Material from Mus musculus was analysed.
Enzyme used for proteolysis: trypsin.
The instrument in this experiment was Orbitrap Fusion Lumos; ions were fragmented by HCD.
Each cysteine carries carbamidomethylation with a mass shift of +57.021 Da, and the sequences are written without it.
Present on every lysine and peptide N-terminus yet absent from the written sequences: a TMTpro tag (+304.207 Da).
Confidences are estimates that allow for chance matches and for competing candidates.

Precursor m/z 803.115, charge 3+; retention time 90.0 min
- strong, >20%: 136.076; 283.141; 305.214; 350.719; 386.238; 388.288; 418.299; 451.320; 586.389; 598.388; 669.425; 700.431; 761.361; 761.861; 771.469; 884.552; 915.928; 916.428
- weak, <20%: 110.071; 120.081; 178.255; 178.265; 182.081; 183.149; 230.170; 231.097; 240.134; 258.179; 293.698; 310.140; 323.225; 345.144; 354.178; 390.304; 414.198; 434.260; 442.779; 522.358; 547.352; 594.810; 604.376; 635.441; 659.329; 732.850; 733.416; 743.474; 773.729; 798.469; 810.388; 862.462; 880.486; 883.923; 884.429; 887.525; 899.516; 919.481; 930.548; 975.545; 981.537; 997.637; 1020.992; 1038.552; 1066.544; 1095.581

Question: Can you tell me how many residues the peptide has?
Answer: The peptide has 16 residues.

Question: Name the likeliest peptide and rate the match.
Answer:
1) LPANALLGEENKGFYY (99%)

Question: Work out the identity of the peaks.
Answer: 120.081 imm F, 136.076 imm Y, 182.081 y1, 283.141 internal PAN, 305.214 tag ion, 345.144 y2, 354.178 internal PANA, 390.304 a1, 418.299 b1, 586.389 b3, 604.376 internal NKG, 700.431 b4, 733.416 internal ENKG, 743.474 a5, 771.469 b5, 884.552 b6, 981.537 y5, 997.637 b7, 1095.581 y6

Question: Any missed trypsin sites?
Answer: Count: 1. Location: after K12.

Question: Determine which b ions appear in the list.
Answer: b1, b3, b4, b5, b6 and b7.

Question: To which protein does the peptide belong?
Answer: Long-chain specific acyl-CoA dehydrogenase, mitochondrial (Acadl, P51174), residues 268 to 283.